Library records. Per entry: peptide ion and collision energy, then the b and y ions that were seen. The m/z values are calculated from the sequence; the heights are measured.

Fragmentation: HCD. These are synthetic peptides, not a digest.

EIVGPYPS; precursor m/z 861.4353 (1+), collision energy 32
'203.1026' '1.00' y2
'243.1339' '0.09' b2
'342.2024' '0.02' b3
'366.1660' '0.08' y3
'399.2238' '0.03' b4
'463.2187' '0.09' y4
'520.2402' '0.13' y5
'619.3086' '0.09' y6
'659.3399' '0.04' b6

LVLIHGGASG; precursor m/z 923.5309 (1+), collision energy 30
'213.1598' '0.22' b2
'326.2438' '0.42' b3
'348.1514' '0.02' y5
'439.3279' '0.09' b4
'485.2103' '1.00' y6
'576.3868' '0.28' b5
'598.2944' '0.17' y7
'633.4083' '0.13' b6
'690.4297' '0.10' b7
'711.3784' '0.14' y8
'761.4669' '0.18' b8
'810.4468' '0.02' y9
'848.4988' '0.06' b9

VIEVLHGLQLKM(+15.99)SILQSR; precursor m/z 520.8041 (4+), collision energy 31
'175.1190' '0.14' y1
'213.1598' '0.59' b2
'252.1505' '0.02' y4^2
'262.1510' '0.15' y2
'342.2024' '0.34' b3
'390.2096' '0.39' y3
'425.7262' '0.10' y7^2
'489.7737' '0.20' y8^2
'503.2936' '0.98' y4
'509.6206' '0.54' y13^3
'546.3157' '0.11' y9^2
'547.3152' '0.39' y14^3
'564.3356' '0.05' b15^3
'580.3381' '0.26' y15^3
'610.3450' '0.08' y10^2
'616.3777' '0.35' y5
'623.3522' '1.00' y16^3
'661.0469' '0.63' y17^3
'666.8870' '0.13' y11^2
'695.3978' '0.88' y12^2
'703.4097' '0.89' y6
'732.9158' '0.17' b13^2
'763.9272' '0.89' y13^2
'789.4578' '0.10' b14^2
'820.4692' '0.49' y14^2
'850.4451' '0.71' y7
'861.5193' '0.05' b8
'870.0035' '0.18' y15^2
'934.5248' '0.06' y16^2
'978.5401' '0.10' y8
'1091.6241' '0.06' y9

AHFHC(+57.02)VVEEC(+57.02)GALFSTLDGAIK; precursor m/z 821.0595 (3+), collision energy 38
'147.1128' '0.56' y1
'209.1033' '0.54' b2
'260.1969' '0.46' y2
'327.1343' '0.56' b5^2
'331.2340' '0.13' y3
'356.1717' '0.43' b3
'376.6685' '0.62' b6^2
'388.2554' '1.00' y4
'426.2027' '0.39' b7^2
'490.7240' '0.32' b8^2
'493.2306' '0.40' b4
'503.2824' '0.39' y5
'555.2453' '0.27' b9^2
'616.3665' '0.21' y6
'635.2606' '0.11' b10^2
'653.2613' '0.54' b5
'663.7714' '0.13' b11^2
'699.2899' '0.09' b12^2
'717.4141' '0.27' y7
'752.3297' '0.99' b6
'804.4462' '0.60' y8
'851.3981' '0.79' b7
'951.5146' '0.61' y9
'980.4407' '0.46' b8
'1064.5986' '0.18' y10
'1109.4833' '0.35' b9

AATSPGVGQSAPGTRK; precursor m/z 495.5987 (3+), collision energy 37
'143.0815' '0.28' b2
'244.1292' '0.07' b3
'279.6715' '0.25' y5^2
'303.2139' '0.01' y2
'315.1901' '0.02' y6^2
'404.2616' '0.02' y3
'451.2462' '0.05' y9^2
'461.2831' '0.12' y4
'500.7803' '0.04' y10^2
'529.2911' '0.06' y11^2
'558.3358' '1.00' y5
'577.8174' '0.58' y12^2
'621.3335' '0.06' y13^2
'629.3729' '0.15' y6
'716.4050' '0.32' y7
'844.4636' '0.07' y8
'901.4850' '0.36' y9
'1000.5534' '0.05' y10
'1057.5748' '0.11' y11
'1154.6277' '0.03' y12

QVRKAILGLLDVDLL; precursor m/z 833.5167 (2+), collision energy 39
'132.1019' '0.21' y1
'228.1343' '0.11' b2
'245.1860' '0.40' y2
'384.2354' '0.23' b3
'405.2714' '0.10' b7^2
'433.7822' '0.23' b8^2
'490.3242' '0.43' b9^2
'512.3303' '0.33' b4
'546.8662' '0.15' b10^2
'583.3674' '0.53' b5
'604.3797' '0.89' b11^2
'696.4515' '0.97' b6
'711.4274' '0.10' b13^2
'769.4874' '0.26' y14^2
'809.5356' '0.87' b7
'866.5571' '0.88' b8
'979.6411' '0.94' b9
'1092.7252' '0.30' b10
'1207.7521' '1.00' b11
'1421.8475' '0.49' b13

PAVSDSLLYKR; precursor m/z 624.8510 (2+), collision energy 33
'169.0972' '1.00' b2
'175.1190' '0.18' y1
'268.1656' '0.26' b3
'303.2139' '0.06' y2
'355.1976' '0.06' b4
'390.2423' '0.02' y6^2
'466.2773' '0.11' y3
'470.2245' '0.08' b5
'491.2718' '0.08' y8^2
'540.8060' '0.17' y9^2
'557.2566' '0.02' b6
'576.3246' '0.14' y10^2
'579.3613' '0.12' y4
'670.3406' '0.02' b7
'692.4454' '0.07' y5
'779.4774' '0.31' y6
'783.4247' '0.01' b8
'894.5043' '0.21' y7
'981.5364' '0.78' y8
'1080.6047' '0.49' y9
'1151.6418' '0.28' y10

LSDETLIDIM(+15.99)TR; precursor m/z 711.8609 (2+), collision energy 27
'175.1190' '0.03' y1
'201.1234' '0.13' b2
'276.1666' '0.05' y2
'316.1503' '0.14' b3
'423.2020' '0.15' y3
'439.2442' '0.03' y7^2
'445.1929' '0.13' b4
'489.7681' '0.02' y8^2
'536.2861' '0.24' y4
'546.2406' '0.23' b5
'554.2894' '0.02' y9^2
'651.3130' '0.88' y5
'659.3246' '0.22' b6
'764.3971' '1.00' y6
'772.4087' '0.05' b7
'877.4811' '0.48' y7
'887.4357' '0.03' b8
'978.5289' '0.37' y8
'1107.5714' '0.09' y9
'1222.5984' '0.15' y10
'1309.6304' '0.08' y11

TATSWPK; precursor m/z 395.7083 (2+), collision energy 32
'147.1128' '0.16' y1
'173.0921' '0.30' b2
'244.1656' '1.00' y2
'430.2449' '0.12' y3
'517.2769' '0.09' y4
'618.3246' '0.34' y5
'689.3617' '0.10' y6

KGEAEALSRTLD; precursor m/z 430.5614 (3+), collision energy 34
'134.0448' '0.34' y1
'186.1237' '0.04' b2
'247.1288' '0.03' y2
'315.1663' '0.07' b3
'352.7005' '0.03' y6^2
'386.2034' '0.23' b4
'471.7538' '0.08' b9^2
'504.2776' '0.10' y4
'515.2460' '0.29' b5
'522.2776' '0.08' b10^2
'578.8196' '0.02' b11^2
'586.2831' '0.42' b6
'591.3097' '1.00' y5
'699.3672' '0.02' b7
'704.3937' '0.24' y6
'775.4308' '0.07' y7

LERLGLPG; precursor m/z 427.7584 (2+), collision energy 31
'173.0921' '1.00' y2
'243.1339' '0.01' b2
'399.2350' '0.05' b3
'512.3191' '0.01' b4
'569.3406' '0.24' b5
'612.3828' '0.04' y6
'682.4246' '0.67' b6
'741.4254' '0.05' y7